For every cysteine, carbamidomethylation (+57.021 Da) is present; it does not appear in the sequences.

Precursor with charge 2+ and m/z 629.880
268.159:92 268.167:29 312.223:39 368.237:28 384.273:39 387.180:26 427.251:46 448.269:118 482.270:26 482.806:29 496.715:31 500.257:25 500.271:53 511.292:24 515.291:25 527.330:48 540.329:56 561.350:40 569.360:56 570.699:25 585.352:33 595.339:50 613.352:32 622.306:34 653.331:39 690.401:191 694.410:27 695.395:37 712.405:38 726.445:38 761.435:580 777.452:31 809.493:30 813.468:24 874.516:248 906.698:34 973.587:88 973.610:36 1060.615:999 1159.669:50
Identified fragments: y4 (448.269), y5 (561.350), y6 (690.401), y7 (761.435), y8 (874.516), y9 (973.587), y10 (1060.615), y11 (1159.669), b6 (569.360), b3-H2O (268.167), int(IAEL) (427.251)
What it could be:
  VVSVIAELLSTK, probability 99%
Modifications: none
Elemental formula: C57H103N13O18
Monoisotopic mass: 1257.7544 Da
Intensity explained: 70%
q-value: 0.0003
Neutral mass: 1257.745 Da
Order taken from the database: L9-K12

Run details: The sample is from Mus musculus. Peptides were produced with trypsin as the protease. The mass spectrometer used for acquisition was timsTOF Pro.